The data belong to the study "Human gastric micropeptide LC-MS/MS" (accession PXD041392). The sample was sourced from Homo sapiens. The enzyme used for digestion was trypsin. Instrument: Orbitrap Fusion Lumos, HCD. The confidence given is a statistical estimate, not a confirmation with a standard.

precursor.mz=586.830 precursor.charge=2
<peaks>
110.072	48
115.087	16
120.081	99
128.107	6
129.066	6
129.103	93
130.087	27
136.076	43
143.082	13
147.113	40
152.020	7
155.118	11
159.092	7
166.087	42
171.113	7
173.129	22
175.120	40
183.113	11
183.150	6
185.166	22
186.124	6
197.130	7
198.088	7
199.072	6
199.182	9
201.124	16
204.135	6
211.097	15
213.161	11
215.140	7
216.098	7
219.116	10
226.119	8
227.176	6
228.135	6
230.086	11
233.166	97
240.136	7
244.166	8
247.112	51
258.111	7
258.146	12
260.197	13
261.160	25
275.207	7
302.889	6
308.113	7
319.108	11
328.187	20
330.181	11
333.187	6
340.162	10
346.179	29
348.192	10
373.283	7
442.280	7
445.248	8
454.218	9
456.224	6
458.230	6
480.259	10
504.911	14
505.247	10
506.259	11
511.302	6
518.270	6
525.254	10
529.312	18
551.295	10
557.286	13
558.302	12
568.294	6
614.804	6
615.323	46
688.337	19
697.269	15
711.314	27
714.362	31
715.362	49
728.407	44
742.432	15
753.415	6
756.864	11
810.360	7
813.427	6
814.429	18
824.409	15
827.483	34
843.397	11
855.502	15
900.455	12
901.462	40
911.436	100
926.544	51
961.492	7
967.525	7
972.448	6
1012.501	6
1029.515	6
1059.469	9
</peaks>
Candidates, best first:
1) VM[+15.9949]VVLGPQTGR | 0.99
Calculated monoisotopic mass: 1171.6383 Da | Explained intensity: 19% | Bonds covered: 7 of 10 | Species: Homo sapiens
Marked peaks: y1 at 175.120, b2-CH4SO at 183.113, a2 at 219.116, b2 at 247.112, y3 at 333.187, b3 at 346.179, b4 at 445.248, y5 at 558.302, y6 at 615.323, y7 at 728.407, y8 at 827.483, y9 at 926.544